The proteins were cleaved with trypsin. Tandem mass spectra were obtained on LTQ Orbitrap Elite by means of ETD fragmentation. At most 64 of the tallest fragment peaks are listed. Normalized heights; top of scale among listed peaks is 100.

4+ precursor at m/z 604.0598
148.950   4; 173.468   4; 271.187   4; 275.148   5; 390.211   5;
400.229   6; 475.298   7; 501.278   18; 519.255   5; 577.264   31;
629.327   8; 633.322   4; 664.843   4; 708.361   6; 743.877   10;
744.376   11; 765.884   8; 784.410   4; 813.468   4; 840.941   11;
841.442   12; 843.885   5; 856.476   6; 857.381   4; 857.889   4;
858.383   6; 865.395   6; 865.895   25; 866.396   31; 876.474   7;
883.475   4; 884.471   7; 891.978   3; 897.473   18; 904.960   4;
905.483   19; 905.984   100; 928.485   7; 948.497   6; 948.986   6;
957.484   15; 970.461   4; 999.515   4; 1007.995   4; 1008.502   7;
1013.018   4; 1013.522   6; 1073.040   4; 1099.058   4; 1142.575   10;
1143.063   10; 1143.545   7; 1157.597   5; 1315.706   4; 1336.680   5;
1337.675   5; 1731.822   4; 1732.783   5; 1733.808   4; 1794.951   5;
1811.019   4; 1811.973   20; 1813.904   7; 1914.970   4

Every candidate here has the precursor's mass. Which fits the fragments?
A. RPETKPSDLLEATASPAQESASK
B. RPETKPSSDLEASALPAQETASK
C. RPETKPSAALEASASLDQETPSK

Option B. c and z ions with a match: 10 for A, 20 for B and 9 for C.

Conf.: 99%
Peak labels:
  390.211 z4
  519.255 z5
  928.485 z9
  999.515 z10
  1157.597 z12
  957.484 z19(2+)
  1007.995 z20(2+)
  271.187 c2
  400.229 c3
  501.278 c4
  813.468 c7
  629.327 c11(2+)
  664.843 c12(2+)
  708.361 c13(2+)
  743.877 c14(2+)
  884.471 c17(2+)
  948.497 c18(2+)
  1013.018 c19(2+)
  1099.058 c21(2+)
  1142.575 c22(2+)
  1914.970 z19+H
  744.376 c14(2+) isotope
  1008.502 z20(2+) isotope
  1013.522 c19(2+) isotope